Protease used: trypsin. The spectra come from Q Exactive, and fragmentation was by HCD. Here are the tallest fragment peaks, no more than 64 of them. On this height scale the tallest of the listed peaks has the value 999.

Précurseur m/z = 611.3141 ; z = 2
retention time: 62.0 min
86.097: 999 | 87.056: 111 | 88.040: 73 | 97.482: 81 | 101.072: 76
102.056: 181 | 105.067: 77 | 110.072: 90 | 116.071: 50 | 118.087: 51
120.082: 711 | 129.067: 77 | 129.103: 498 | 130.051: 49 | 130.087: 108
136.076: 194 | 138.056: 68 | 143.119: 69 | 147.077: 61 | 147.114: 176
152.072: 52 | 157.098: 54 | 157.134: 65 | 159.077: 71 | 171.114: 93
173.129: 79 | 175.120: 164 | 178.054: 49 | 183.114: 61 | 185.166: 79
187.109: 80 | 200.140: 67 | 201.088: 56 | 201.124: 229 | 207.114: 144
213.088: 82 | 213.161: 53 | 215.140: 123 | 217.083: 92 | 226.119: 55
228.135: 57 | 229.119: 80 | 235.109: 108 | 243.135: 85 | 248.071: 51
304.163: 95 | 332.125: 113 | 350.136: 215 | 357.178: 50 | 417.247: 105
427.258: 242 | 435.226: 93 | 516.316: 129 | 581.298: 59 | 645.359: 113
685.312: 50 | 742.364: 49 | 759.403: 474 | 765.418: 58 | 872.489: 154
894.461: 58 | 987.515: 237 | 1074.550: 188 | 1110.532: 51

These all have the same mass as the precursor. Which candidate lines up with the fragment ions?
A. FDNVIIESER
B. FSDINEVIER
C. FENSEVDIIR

B.

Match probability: 99%
Assigned peaks:
86.10,imm L/I
87.06,imm N
88.04,imm D
102.06,imm E
120.08,imm F
175.12,y1
185.17,int. VI-CO
200.14,int. IN-CO
201.12,int. DI-CO
207.11,a2
213.16,int. VI
215.14,int. IE-CO
228.14,int. IN
229.12,int. DI
235.11,b2
243.14,int. IE
304.16,y2
332.13,b3-H2O
350.14,b3
357.18,int. INE
417.25,y3
516.32,y4
645.36,y5
759.40,y6
872.49,y7
987.52,y8
1074.55,y9